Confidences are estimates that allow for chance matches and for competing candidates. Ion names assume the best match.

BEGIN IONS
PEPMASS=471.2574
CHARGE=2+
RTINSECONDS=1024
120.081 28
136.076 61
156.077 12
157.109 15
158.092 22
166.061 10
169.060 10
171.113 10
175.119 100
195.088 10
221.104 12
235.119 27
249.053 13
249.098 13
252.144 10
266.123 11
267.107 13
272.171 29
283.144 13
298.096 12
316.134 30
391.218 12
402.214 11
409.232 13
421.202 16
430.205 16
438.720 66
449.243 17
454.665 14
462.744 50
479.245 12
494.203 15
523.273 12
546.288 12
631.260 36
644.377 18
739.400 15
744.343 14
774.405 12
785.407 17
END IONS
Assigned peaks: 120.08 immonium F, 157.11 y_1-H2O, 158.09 y_1-NH3, 175.12 y_1, 266.12 int(GAH), 402.21 y_3-NH3, 462.74 parent-NH3^2+, 523.27 b_5, 785.41 y_7
Top candidate: RGAHTPFR
Conf.: 0.90
Error: +1.2 ppm
Explained intensity: 32%
Bonds covered: 3 of 7
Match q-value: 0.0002
Organism: Salpingoeca rosetta
Measured neutral mass: 940.500 Da
Order taken from the database: G2-T5, P6-F7

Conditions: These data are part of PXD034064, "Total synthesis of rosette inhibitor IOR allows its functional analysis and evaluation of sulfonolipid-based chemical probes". The proteins underwent trypsin digestion.